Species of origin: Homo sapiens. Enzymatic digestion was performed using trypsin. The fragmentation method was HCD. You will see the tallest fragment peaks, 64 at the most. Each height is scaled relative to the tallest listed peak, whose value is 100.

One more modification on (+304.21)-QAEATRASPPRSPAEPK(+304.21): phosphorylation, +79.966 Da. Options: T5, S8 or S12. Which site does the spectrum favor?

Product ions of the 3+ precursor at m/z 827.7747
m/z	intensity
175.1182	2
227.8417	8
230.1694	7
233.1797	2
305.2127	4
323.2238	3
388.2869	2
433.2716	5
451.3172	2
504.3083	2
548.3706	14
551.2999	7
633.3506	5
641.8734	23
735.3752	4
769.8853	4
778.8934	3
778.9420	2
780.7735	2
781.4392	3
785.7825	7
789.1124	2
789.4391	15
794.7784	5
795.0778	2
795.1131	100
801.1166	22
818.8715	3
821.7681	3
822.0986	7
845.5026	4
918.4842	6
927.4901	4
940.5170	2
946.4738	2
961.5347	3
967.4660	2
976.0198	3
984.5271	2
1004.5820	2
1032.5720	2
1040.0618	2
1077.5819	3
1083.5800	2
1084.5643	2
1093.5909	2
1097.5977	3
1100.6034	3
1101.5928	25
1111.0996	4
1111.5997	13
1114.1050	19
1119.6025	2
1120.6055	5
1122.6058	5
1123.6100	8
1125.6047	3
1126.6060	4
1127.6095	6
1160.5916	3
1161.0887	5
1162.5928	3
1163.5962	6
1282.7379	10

The answer is S8, corresponding to (+304.21)-QAEATRAS(+79.97)PPRSPAEPK(+304.21). The ion evidence from b6 at 961.5347 and b7 at 1032.5720 matches a modified S8 and not a modification on T5. Ion(s) y9 2+ at 641.8734 and y9 at 1282.7379: match for S8, no match for S12.

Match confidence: high
Explained peaks:
305.2127: whole tag
433.2716: b1
451.3172: y1
504.3083: b2
548.3706: y2
551.2999: b8-H3PO4 2+
633.3506: b3
641.8734: y9 2+
795.1131: p-H3PO4 3+
821.7681: p-H2O 3+
822.0986: p-NH3 3+
845.5026: y5
918.4842: b15-H3PO4 2+
940.5170: y15-H3PO4 2+
961.5347: b6
967.4660: b15 2+
1004.5820: a7
1032.5720: b7
1101.5928: b8-H3PO4
1282.7379: y9